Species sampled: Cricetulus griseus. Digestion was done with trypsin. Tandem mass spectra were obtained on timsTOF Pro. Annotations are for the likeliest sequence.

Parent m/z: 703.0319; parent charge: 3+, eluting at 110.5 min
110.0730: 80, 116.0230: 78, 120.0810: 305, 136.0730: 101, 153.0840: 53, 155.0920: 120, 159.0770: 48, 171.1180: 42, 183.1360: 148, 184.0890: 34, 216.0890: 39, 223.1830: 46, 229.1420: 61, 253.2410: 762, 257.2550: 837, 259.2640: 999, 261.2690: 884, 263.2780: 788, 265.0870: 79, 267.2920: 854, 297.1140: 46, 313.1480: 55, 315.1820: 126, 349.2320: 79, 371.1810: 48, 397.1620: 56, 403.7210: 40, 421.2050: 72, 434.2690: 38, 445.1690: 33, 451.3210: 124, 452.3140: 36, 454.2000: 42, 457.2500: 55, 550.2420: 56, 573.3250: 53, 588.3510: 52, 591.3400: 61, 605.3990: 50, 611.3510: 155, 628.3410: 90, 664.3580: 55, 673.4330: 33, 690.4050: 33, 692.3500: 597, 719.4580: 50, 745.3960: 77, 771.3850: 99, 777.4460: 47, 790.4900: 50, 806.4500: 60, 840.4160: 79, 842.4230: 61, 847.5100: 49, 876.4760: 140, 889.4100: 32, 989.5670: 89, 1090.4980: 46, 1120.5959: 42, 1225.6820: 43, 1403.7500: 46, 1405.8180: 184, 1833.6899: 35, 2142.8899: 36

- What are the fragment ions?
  {"y1 +K(tmtpro)": 451.3210, "y2 +C(cam)": 611.3510, "y3 +C(cam)": 771.3850, "y4 +A": 842.4230, "b4": 692.3500, "b6 +IA": 876.4760, "b7 +L": 989.5670, "a4": 664.3580, "imm. F": 120.0810}

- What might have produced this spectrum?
  (tmtpro)-ESGNIALFEAC(cam)C(cam)K(tmtpro)
P(correct): 0.99
Runners-up: n/a